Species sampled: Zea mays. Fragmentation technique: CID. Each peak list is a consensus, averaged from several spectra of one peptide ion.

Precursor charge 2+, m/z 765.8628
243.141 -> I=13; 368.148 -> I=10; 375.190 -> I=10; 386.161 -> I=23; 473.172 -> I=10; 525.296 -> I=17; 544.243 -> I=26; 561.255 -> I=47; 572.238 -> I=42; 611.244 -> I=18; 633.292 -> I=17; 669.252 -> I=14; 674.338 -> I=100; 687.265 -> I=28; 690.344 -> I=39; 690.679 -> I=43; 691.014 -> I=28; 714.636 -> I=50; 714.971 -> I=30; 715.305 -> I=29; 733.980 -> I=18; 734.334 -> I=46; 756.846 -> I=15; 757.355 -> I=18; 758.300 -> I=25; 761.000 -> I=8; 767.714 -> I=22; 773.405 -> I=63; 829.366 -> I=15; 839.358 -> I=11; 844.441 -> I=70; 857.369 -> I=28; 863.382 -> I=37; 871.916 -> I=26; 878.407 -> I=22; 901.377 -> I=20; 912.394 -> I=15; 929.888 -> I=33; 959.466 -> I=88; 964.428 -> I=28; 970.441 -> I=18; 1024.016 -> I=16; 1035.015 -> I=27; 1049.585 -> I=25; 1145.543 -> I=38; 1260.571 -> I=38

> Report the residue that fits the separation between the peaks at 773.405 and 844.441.
Difference 71.036, in line with alanine (A) (residue mass 71.037).

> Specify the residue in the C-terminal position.
Arginine [R].

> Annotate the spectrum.
375.190 -> y3, 561.255 -> y5, 674.338 -> y6, 773.405 -> y7, 844.441 -> y8, 959.466 -> y9, 1145.543 -> y10, 1260.571 -> y11, 386.161 -> b5, 572.238 -> b6, 687.265 -> b7, 758.300 -> b8, 857.369 -> b9, 970.441 -> b10, 368.148 -> b5-H2O, 669.252 -> b7-H2O, 839.358 -> b9-H2O, 544.243 -> a6, 829.366 -> a9, 756.846 -> parent-H2O 2+, 757.355 -> parent-H2O 2+ 13C

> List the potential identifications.
GGGVDWDAVIDAEAR
Chance of being right: 0.99